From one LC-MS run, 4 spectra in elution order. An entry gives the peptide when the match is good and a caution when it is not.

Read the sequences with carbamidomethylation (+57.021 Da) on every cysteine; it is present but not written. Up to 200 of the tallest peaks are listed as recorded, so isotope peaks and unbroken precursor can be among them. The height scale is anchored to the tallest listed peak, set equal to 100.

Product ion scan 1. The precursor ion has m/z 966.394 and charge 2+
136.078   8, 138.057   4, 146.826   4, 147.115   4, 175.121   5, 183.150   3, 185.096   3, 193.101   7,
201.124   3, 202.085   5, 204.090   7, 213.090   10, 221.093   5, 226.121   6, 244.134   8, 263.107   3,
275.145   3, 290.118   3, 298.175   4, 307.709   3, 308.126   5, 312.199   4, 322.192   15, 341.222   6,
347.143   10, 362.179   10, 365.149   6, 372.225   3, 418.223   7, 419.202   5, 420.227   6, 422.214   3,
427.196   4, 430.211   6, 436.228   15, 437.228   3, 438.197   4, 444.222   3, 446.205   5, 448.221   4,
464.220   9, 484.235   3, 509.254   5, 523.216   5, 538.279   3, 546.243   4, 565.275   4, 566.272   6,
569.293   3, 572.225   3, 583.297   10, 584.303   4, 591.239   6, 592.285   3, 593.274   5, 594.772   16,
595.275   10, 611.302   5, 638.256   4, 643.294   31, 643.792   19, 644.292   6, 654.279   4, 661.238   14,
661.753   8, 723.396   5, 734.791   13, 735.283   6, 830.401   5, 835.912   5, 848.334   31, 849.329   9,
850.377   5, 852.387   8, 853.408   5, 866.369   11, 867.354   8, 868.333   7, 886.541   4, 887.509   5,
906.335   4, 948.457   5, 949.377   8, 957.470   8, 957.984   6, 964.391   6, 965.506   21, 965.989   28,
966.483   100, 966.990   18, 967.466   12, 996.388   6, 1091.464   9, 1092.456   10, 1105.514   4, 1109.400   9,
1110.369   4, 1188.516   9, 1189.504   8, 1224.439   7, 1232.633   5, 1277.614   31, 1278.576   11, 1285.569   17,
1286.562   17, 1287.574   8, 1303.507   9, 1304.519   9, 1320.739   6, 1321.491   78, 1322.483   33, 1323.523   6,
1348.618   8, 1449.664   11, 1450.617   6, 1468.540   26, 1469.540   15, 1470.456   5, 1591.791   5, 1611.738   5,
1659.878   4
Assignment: GYSGVFPDCTPCHQCF, firm, 99%
Chemical formula: C83H114N22O26S3
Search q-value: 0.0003
Residues the ladder does not order: G1-Y2, P11-C12, H13-F16
Annotated peaks:
136.078 immonium Y
193.101 a2
221.093 b2
226.121 internal-SGV-18
244.134 internal-SGV
290.118 b3-18
308.126 b3
347.143 b4-18
365.149 b4
446.205 b5-18
464.220 b5
523.216 internal-PCHQ
591.239 y4
593.274 b6-18
661.238 y10^2
734.791 y11^2
848.334 y6
949.377 y7
1109.400 y8
1224.439 y9
1321.491 y10
1322.483 y10 M+1
1323.523 b12-18
1468.540 y11
1469.540 y11 M+1

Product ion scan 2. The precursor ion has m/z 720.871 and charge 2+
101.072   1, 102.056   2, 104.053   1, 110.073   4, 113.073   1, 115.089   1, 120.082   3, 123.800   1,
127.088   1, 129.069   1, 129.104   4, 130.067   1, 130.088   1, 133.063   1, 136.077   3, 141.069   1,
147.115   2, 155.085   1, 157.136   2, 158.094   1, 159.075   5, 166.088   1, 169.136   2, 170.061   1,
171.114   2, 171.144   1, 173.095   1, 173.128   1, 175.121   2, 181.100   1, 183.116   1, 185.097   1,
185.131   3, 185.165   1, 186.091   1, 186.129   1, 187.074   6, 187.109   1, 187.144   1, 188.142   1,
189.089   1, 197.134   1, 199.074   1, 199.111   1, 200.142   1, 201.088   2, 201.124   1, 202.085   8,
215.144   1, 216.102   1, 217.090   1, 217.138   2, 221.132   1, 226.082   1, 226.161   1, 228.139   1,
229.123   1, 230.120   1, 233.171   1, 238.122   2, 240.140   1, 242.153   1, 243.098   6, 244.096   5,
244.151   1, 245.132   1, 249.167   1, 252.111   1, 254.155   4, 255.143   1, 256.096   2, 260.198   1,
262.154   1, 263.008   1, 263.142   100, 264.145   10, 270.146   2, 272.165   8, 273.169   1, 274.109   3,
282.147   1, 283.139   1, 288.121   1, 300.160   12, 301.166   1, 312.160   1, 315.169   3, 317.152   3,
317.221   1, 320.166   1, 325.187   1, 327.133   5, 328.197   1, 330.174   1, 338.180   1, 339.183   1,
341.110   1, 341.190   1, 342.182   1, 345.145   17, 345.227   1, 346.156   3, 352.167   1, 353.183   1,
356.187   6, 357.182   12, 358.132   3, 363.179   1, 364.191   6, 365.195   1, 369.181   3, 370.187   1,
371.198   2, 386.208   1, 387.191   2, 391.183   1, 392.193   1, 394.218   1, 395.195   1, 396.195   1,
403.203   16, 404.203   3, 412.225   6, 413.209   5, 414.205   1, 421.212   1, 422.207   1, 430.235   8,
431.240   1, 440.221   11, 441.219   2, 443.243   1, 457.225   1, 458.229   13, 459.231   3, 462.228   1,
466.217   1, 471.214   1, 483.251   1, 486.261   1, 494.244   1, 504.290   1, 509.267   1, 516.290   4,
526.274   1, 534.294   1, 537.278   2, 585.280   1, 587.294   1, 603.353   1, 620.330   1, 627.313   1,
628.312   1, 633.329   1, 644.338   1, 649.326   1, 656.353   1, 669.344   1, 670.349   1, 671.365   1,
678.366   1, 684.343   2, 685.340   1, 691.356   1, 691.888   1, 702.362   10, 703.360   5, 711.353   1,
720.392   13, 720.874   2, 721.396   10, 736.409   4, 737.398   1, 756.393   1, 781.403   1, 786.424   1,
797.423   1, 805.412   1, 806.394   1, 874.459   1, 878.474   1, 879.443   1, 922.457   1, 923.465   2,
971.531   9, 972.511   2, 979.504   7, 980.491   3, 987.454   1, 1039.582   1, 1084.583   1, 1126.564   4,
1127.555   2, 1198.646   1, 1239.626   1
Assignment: SNLFGGEPLSYTR, tentative, 60%; none of these, tentative, 40%
Annotated peaks:
102.056 immonium E
120.082 immonium F
136.077 immonium Y
158.094 y1-17
175.121 y1
202.085 b2
315.169 b3
422.207 y3-17
526.274 y4
620.330 y11^2
736.409 y6
922.457 y8
923.465 y8 M+1
979.504 y9
1126.564 y10

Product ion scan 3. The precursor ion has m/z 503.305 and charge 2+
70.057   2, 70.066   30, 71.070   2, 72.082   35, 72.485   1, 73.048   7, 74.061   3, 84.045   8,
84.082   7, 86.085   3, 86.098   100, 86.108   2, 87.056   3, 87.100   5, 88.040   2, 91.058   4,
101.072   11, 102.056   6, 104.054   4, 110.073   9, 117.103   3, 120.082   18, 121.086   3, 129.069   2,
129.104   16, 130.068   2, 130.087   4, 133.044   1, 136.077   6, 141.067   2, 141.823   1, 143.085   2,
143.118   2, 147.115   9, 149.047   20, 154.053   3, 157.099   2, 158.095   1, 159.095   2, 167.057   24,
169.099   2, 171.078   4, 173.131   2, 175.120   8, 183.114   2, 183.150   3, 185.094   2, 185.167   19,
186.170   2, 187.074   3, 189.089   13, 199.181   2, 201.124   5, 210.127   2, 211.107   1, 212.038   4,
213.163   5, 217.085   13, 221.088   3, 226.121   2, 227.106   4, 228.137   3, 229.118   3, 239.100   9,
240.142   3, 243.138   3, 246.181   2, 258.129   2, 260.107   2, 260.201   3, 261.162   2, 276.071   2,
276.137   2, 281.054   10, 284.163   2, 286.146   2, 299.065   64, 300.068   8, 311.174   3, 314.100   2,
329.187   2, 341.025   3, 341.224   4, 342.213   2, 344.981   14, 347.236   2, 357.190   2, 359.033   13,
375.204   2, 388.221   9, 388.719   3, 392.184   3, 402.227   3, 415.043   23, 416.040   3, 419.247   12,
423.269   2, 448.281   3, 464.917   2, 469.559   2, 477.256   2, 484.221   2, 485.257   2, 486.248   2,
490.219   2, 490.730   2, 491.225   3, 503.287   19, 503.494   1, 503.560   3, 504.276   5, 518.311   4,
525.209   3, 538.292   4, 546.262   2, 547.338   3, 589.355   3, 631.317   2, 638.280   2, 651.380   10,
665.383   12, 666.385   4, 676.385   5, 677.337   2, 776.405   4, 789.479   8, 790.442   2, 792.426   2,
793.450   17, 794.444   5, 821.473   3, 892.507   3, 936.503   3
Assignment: IVQFVPFR, fair, 80%; none of these, speculative, 20%
Annotated peaks:
70.066 immonium P
71.070 immonium P M+1
72.082 immonium V
84.045 immonium Q-17
86.098 immonium L/I
87.100 immonium L/I M+1
101.072 immonium Q
120.082 immonium F
121.086 immonium F M+1
158.095 y1-17
175.120 y1
185.167 a2
186.170 a2 M+1
213.163 b2
341.224 b3
419.247 y3
518.311 y4
665.383 y5
666.385 y5 M+1
776.405 y6-17
793.450 y6
892.507 y7

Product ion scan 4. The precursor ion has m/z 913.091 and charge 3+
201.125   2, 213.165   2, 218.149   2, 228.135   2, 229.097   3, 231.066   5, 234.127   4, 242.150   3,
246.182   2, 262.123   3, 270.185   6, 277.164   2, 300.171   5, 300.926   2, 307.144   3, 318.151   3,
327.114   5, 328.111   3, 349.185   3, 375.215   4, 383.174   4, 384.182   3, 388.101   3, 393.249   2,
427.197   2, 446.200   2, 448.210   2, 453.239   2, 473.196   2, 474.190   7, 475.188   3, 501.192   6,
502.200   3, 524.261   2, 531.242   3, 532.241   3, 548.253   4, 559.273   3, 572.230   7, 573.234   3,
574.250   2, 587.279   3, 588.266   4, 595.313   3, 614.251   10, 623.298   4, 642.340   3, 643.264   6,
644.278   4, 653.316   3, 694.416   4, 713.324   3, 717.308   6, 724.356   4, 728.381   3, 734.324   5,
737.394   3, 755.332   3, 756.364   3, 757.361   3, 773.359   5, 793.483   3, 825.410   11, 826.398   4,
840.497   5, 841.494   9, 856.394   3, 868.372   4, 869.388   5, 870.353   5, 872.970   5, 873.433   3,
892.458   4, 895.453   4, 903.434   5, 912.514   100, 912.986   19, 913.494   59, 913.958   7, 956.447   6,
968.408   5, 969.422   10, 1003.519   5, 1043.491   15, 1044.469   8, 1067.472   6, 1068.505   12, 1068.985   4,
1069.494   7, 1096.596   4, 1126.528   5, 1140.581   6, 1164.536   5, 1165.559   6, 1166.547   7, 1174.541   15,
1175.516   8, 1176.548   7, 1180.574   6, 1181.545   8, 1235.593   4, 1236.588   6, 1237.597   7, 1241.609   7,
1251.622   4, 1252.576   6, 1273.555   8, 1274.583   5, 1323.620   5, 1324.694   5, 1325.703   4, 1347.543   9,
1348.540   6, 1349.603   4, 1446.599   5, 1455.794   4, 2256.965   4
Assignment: GGNVGYGEPSDQADVVM(+15.99)SMTTDDFVK isolated at M+2, good, 90%
Chemical formula: C114H175N29O45S2
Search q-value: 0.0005
Residues the ladder does not order: G1-N3, V4-Y6, G7-E8, P9-D14, V16-M17, V25-K26
Annotated peaks:
229.097 b3
246.182 y2
393.249 y3
548.253 b6
623.298 y5
724.356 y6
734.324 b8
825.410 y7
956.447 y8
1043.491 y9
1347.543 b14
1348.540 b14 M+1
1446.599 b15

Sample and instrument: Derived from Homo sapiens. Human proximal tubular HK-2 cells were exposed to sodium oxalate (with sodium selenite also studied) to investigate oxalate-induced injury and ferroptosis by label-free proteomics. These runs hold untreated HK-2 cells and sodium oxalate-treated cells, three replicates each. Urea lysis, FASP trypsin digestion; nanoLC (EASY nLC 1200, 30 cm C18, 150 min gradient) on Q Exactive HF-X, data-dependent acquisition, HCD top 60. Sample conditions: strain: HK-2; material: cells; treatment: sodium oxalate. Digestion was done with trypsin. Fragmentation used: HCD.